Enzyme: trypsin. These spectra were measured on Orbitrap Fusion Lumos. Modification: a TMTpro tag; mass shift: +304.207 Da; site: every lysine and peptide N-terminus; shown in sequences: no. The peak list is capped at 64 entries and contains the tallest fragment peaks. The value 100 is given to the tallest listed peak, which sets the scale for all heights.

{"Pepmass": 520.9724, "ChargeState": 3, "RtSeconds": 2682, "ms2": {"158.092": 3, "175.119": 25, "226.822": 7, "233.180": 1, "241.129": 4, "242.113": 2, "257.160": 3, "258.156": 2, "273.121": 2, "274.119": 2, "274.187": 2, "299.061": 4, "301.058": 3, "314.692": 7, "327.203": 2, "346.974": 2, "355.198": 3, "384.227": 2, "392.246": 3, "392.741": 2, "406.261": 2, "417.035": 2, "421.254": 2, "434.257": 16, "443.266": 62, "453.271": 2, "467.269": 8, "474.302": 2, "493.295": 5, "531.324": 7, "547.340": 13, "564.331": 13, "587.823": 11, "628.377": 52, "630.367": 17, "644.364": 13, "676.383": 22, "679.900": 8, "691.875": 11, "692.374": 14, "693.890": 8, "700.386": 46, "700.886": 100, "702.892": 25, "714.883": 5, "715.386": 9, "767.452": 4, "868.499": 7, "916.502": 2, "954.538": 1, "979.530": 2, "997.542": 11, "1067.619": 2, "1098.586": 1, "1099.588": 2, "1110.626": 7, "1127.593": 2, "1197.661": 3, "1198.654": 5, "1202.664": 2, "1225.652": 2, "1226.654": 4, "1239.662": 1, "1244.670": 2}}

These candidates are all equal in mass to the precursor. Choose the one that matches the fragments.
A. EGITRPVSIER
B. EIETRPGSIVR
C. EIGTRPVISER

(B)
The counts of b and y ions that match are 5 for A, 15 for B and 6 for C.

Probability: 0.99
Assigned peaks: 175.12 = y1 +R; 274.19 = y2 +V; 474.30 = y4 +SI; 531.32 = y5 +G; 628.38 = y6 +P; 314.69 = y6++; 392.74 = y7++ +R; 443.27 = y8++ +T; 564.33 = y10++ +IE; 434.26 = b1 +E; 547.34 = b2 +I; 676.38 = b3 +E; 467.27 = b5++ +TR; 587.82 = b8++ +PGS; 644.36 = b9++ +I; 158.09 = y1-NH3; 257.16 = y2-NH3; 767.45 = y7-NH3; 384.23 = y7-NH3++; 868.50 = y8-NH3; 997.54 = y9-NH3; 1110.63 = y10-NH3; 916.50 = b5-NH3; 406.26 = a1; 242.11 = int. PGS; 258.16 = int. TR; 355.20 = int. PGSI